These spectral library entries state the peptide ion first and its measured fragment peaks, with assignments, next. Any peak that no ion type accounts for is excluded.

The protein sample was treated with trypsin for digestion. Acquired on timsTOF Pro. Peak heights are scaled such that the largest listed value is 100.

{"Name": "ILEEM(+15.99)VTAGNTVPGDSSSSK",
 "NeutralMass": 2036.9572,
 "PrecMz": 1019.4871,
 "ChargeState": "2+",
 "peak_mz": [388.115, 406.129, 485.258, 495.238, 568.297, 632.297, 667.285, 703.370, 731.362, 746.330, 764.341, 814.399, 832.406, 863.407, 885.440, 903.446, 960.469, 964.454, 1074.513, 1078.501, 1135.519, 1175.554, 1206.563, 1256.614, 1274.624, 1307.607, 1406.668, 1553.710, 1811.793, 1924.892, 2037.956],
 "h": [2, 2, 2, 2, 2, 5, 2, 3, 11, 1, 100, 2, 6, 4, 3, 6, 2, 4, 2, 2, 8, 5, 4, 9, 14, 6, 3, 2, 2, 2, 89],
 "label": ["internal EEM(+15.99)-18", "internal EEM(+15.99)", "b4", "y5", "b5-64", "b5", "y7", "a6", "b6", "y8-18", "y8", "b7-18", "b7", "y9", "b8-18", "b8", "b9", "y10", "b10", "y11", "y12", "b11", "y13", "b12-18", "b12", "y14", "y15", "y16", "y18", "y19", "precursor"]}
How sure: confident

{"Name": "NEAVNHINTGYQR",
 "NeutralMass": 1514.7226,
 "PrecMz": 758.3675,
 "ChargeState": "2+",
 "peak_mz": [315.128, 414.196, 523.264, 551.773, 592.794, 624.307, 636.824, 648.273, 665.301, 738.351, 778.382, 851.436, 988.490, 1102.535, 1201.608, 1272.640, 1515.725],
 "h": [3, 2, 2, 2, 1, 1, 2, 1, 3, 5, 1, 4, 3, 4, 4, 4, 100],
 "label": ["b3", "b4", "y4", "y9^2", "y10-17^2", "y5", "y11^2", "b6-17", "b6", "y6", "b7", "y7", "y8", "y9", "y10", "y11", "precursor"]}
How sure: confident

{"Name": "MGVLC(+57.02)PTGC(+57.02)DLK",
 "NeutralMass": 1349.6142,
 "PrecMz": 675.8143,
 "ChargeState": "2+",
 "peak_mz": [260.143, 260.198, 274.122, 288.135, 333.085, 395.690, 401.222, 416.157, 430.210, 472.222, 531.185, 533.257, 535.248, 561.247, 592.273, 610.302, 644.271, 667.311, 693.318, 772.365, 790.372, 816.377, 932.390, 950.403, 1063.486, 1219.582],
 "h": [1, 1, 2, 12, 2, 2, 6, 1, 2, 1, 9, 1, 2, 2, 10, 1, 6, 3, 5, 5, 100, 1, 9, 48, 11, 3],
 "label": ["a3", "y2", "internal LC(+57.02)", "b3", "internal GC(+57.02)D", "y7^2", "b4", "internal C(+57.02)PTG", "internal GVLC(+57.02)", "internal LC(+57.02)PT", "internal PTGC(+57.02)D", "a5", "y4", "b5", "y5", "y11^2", "internal PTGC(+57.02)DL", "precursor-17^2", "y6", "y7-18", "y7", "b8", "y8-18", "y8", "y9", "y11"]}
How sure: confident